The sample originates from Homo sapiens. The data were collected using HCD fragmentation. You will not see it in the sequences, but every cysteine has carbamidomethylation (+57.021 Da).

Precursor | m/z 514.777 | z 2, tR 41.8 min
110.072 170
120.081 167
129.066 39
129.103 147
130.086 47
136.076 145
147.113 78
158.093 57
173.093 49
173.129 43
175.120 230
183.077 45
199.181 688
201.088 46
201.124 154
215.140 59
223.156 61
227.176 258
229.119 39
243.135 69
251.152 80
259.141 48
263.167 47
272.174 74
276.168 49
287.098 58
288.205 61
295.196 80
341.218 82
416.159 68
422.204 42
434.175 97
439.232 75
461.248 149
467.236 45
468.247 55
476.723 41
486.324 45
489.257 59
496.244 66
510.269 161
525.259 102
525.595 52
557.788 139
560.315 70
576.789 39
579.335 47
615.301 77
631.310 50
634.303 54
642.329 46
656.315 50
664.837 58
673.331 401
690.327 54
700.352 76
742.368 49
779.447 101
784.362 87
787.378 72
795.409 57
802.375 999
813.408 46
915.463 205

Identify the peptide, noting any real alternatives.
1. IIEYAYTR [secure]

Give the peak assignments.
136.076,Imm-Y
158.093,y1-NH3
175.120,y1
199.181,a2
215.140,internal IE-CO
227.176,b2
243.135,internal IE
259.141,y2-NH3
276.168,y2
422.204,y3-NH3
439.232,y3
510.269,y4
673.331,y5
784.362,y6-H2O
802.375,y6
915.463,y7

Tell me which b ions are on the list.
b2.